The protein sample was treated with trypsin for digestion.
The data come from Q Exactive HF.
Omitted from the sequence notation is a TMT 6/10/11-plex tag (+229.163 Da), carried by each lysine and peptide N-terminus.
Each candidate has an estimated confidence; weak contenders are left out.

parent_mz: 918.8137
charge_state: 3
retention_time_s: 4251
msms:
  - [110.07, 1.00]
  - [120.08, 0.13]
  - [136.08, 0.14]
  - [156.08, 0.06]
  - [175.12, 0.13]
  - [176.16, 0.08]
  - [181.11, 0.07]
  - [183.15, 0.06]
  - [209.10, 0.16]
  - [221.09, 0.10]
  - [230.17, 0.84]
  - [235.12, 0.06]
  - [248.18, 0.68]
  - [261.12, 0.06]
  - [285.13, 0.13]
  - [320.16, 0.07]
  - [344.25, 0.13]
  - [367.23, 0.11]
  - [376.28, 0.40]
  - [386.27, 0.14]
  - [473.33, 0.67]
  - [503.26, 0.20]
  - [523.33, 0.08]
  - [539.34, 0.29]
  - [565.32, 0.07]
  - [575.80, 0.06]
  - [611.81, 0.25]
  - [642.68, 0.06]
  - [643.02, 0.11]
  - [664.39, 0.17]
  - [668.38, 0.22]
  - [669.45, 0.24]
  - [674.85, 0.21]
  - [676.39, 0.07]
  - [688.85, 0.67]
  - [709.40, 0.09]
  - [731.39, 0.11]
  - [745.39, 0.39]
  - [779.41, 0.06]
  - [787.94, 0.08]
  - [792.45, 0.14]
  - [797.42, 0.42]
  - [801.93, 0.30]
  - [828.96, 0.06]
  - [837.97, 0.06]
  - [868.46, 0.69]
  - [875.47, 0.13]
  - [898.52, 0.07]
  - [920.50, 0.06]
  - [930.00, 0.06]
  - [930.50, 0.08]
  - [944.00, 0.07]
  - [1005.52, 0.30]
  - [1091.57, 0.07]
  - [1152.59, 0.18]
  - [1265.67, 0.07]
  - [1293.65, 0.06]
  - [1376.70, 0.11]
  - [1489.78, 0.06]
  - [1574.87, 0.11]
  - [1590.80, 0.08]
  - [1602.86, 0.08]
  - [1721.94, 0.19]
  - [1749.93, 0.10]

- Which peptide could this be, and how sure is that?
  #1 RHPYFYGPELLFHAEEYK: 99%

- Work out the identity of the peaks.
  376.28 [y(1) +K], 539.34 [y(2) +Y], 668.38 [y(3) +E], 797.42 [y(4) +E], 868.46 [y(5) +A], 1005.52 [y(6) +H], 503.26 [y(6)(2+)], 1152.59 [y(7) +F], 1265.67 [y(8) +L], 386.27 [b(1) +R], 523.33 [b(2) +H], 575.80 [b(7)(2+)], 1376.70 [b(9) +PE], 688.85 [b(9)(2+)], 1489.78 [b(10) +L], 745.39 [b(10)(2+)], 1602.86 [b(11) +L], 801.93 [b(11)(2+)], 1749.93 [b(12) +F], 875.47 [b(12)(2+)], 944.00 [b(13)(2+) +H], 779.41 [y(4)-18], 1574.87 [a(11)], 1721.94 [a(12)], 181.11 [int. HA-28], 209.10 [int. HA], 221.09 [int. YG], 235.12 [int. HP], 261.12 [int. PY], 285.13 [int. FH], 110.07 [immonium H], 120.08 [immonium F], 136.08 [immonium Y], 230.17 [intact tag]